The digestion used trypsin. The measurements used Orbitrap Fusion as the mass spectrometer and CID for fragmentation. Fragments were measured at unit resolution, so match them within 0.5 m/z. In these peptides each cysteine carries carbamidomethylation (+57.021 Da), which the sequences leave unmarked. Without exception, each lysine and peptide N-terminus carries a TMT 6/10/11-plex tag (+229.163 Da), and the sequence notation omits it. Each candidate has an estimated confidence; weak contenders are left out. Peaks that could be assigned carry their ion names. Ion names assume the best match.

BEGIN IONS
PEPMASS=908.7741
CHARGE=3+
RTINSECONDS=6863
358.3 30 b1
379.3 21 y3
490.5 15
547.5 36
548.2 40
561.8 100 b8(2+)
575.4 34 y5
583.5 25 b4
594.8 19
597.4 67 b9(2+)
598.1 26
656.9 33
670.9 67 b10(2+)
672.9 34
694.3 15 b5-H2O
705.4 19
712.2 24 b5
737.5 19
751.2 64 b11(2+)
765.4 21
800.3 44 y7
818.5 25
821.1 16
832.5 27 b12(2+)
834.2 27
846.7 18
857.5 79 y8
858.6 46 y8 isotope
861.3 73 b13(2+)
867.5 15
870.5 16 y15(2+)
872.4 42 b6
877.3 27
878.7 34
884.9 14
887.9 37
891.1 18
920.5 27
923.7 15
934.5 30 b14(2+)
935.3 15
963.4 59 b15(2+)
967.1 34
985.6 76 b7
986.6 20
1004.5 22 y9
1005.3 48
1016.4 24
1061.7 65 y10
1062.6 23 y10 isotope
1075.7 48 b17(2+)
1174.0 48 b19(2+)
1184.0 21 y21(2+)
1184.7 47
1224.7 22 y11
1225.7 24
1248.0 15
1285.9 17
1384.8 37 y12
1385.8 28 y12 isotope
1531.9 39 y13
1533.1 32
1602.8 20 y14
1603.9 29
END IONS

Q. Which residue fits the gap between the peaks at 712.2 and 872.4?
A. The match is cysteine (C) with carbamidomethylation: gap 160.2, residue mass 160.0.

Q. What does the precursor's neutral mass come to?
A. Subtract 1.00728 from the m/z and multiply the result by 3: 2723.300 Da.

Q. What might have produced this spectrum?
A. QPAGECLHAFCYGFGPQPVFGR
Assignment confidence: confident, 99%